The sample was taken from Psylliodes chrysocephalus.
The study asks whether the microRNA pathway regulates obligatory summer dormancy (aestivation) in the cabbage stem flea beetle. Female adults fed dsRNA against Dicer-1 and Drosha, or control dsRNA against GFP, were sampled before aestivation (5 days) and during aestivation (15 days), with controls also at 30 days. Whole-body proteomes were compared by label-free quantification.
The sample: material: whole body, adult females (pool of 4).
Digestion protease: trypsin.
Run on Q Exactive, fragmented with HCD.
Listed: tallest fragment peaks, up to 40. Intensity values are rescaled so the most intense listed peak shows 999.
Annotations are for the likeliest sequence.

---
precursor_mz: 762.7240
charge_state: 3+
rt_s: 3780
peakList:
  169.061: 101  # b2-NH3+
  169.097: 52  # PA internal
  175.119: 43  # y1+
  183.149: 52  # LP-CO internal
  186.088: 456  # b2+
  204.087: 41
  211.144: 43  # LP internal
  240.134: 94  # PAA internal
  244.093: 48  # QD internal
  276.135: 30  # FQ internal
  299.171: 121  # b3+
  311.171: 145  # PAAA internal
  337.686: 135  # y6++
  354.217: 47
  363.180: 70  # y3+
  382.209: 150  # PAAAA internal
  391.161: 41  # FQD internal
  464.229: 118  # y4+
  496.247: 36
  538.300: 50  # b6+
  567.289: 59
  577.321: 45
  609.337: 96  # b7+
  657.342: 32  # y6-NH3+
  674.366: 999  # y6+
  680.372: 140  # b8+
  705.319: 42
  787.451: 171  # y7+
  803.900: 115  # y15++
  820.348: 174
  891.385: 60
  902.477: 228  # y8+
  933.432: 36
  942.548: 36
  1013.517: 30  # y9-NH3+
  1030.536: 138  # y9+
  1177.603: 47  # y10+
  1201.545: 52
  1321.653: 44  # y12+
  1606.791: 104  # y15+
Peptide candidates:
1) GQLPAAAAPSTGSFQDIPLTGMR | high
Modified residues: none
Molecular formula: C99H160N28O32S
Share of listed intensity explained: 86%
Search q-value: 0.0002
Protein: dihydrolipoyllysine-residue acetyltransferase (PSYICH_LOCUS13433, A0A9P0D801)
Residues: 265-287
Species: Psylliodes chrysocephalus
Observed mass: 2285.150 Da